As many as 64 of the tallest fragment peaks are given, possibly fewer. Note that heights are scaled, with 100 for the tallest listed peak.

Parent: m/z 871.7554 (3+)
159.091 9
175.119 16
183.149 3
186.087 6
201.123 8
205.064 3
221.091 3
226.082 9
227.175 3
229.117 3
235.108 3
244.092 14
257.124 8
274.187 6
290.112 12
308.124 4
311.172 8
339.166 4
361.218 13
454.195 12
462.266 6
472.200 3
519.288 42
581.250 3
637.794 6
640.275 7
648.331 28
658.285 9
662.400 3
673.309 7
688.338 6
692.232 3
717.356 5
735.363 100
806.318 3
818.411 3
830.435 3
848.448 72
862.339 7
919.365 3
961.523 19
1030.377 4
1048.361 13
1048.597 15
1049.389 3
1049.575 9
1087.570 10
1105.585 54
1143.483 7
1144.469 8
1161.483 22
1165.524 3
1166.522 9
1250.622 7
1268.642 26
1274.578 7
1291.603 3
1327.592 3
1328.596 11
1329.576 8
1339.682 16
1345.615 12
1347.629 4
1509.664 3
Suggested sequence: ENIDWGM[+15.9949]GELLAYGSLLSEGTSVR
How sure: near certain, 99%
Molecular formula: C113H177N29O40S
Bond coverage: 18 of 23
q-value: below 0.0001
Species: Bdellovibrio bacteriovorus
Ions assigned: 175.119 y1; 274.187 y2; 361.218 y3; 462.266 y4; 519.288 y5; 648.331 y6; 735.363 y7; 848.448 y8; 961.523 y9; 1105.585 y11; 1268.642 y12; 1339.682 y13; 244.092 b2; 472.200 b4; 658.285 b5; 862.339 b7; 919.365 b8; 1161.483 b10; 1274.578 b11; 1345.615 b12; 717.356 y7-H2O; 830.435 y8-H2O; 1087.570 y11-H2O; 1250.622 y12-H2O; 226.082 b2-H2O; 339.166 b3-H2O; 454.195 b4-H2O; 640.275 b5-H2O; 1143.483 b10-H2O; 1144.469 b10-NH3; 1327.592 b12-H2O; 1328.596 b12-NH3; 201.123 int. SL; 205.064 int. GM[+15.9949]; 221.091 int. YG; 227.175 int. LL; 229.117 int. ID; 235.108 int. AY; 290.112 int. YGS-H2O; 308.124 int. YGS; 159.091 W immonium

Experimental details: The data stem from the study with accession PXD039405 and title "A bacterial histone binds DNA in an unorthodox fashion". Recorded for this sample: organism: Bdellovibrio bacteriovorus; material: cells; extract: whole cell extract; method: Q Exactive, HCD, 120 min gradient. Enzymatic digestion was performed using trypsin. Fragment ions were generated by HCD.